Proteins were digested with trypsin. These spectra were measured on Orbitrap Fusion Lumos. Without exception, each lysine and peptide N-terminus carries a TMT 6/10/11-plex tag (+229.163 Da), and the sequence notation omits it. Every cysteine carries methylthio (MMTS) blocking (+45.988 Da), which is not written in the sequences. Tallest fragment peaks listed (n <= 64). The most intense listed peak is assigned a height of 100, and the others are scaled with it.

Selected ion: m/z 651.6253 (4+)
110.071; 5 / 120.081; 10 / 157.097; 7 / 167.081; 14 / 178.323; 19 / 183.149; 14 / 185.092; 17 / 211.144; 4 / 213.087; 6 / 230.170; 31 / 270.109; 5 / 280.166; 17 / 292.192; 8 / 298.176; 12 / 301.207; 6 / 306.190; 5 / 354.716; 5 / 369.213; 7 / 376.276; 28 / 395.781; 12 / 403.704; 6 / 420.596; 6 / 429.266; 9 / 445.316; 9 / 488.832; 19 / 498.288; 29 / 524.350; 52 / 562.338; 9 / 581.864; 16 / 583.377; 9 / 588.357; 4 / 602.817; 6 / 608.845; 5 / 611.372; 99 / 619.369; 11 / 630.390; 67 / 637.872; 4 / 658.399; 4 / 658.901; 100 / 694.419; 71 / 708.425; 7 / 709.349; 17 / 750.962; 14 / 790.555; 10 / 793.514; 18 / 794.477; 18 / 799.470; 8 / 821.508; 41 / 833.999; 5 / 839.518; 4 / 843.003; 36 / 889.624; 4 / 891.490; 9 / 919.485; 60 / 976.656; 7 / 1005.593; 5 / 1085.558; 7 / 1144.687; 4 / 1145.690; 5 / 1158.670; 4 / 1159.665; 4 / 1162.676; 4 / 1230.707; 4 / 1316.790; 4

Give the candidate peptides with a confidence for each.
1. AQS[+79.9663]LPLPSLAGPDASVGKK - 0.99

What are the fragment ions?
157.097 → internal VG
167.081 → internal PS-H2O
183.149 → internal LP-CO
185.092 → internal PS
211.144 → internal LP
213.087 → internal PD
230.170 → intact tag
270.109 → internal GPD
280.166 → internal LPS-H2O
298.176 → internal LPS
301.207 → b1
369.213 → internal PSLA
376.276 → y1
395.781 → y3++
420.596 → y8+++
429.266 → b2
445.316 → y4++
488.832 → y5++
498.288 → b3-H3PO4
524.350 → y6++
562.338 → y13+++
581.864 → y7++
611.372 → b4-H3PO4
630.390 → y8++
658.901 → y9++
694.419 → y10++
708.425 → b5-H3PO4
709.349 → b4
750.962 → y11++
790.555 → y3
794.477 → y12++
821.508 → b6-H3PO4
833.999 → y13-H2O++
843.003 → y13++
889.624 → y4
891.490 → a6
919.485 → b6
976.656 → y5
1005.593 → b8-H3PO4
1085.558 → b8-H2O
1145.690 → y7-NH3
1316.790 → y9